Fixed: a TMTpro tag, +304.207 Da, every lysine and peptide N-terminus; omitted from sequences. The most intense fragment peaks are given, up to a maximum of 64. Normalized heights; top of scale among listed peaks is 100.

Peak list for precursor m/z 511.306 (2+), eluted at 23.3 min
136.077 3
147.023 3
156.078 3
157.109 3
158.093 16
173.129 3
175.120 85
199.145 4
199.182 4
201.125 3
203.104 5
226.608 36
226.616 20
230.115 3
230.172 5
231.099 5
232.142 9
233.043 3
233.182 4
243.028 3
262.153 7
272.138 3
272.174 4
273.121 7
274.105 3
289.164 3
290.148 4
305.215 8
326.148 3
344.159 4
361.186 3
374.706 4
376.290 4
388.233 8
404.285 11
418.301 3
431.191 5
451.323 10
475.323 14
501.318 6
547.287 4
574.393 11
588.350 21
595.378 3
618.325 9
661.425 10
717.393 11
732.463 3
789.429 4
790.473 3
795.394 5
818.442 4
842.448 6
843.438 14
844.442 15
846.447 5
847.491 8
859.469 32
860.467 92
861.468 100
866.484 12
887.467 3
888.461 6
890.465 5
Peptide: VAVSADR (prob. 0.99)
Theoretical neutral mass: 1020.5888 Da; Explained intensity: 30%; Bond coverage: 6 of 6; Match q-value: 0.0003; Order taken from the database: none
Peak annotations:
157.11 → y1-18
158.09 → y1-17
175.12 → y1
272.14 → y2-18
273.12 → y2-17
274.11 → internal SAD
290.15 → y2
305.22 → tag ion
344.16 → y3-17
361.19 → y3
376.29 → a1
404.29 → b1
431.19 → y4-17
475.32 → b2
547.29 → y5
574.39 → b3
618.33 → y6
661.43 → b4
732.46 → b5
847.49 → b6

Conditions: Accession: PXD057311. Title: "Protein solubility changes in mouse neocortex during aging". The sample under study is from Mus musculus. Recorded for this sample: run type: fraction series; material: neocortex; fraction: basic pH fraction 54. Proteins were subjected to digestion with trypsin. The instrument in this experiment was Orbitrap Exploris 480; ions were fragmented by HCD.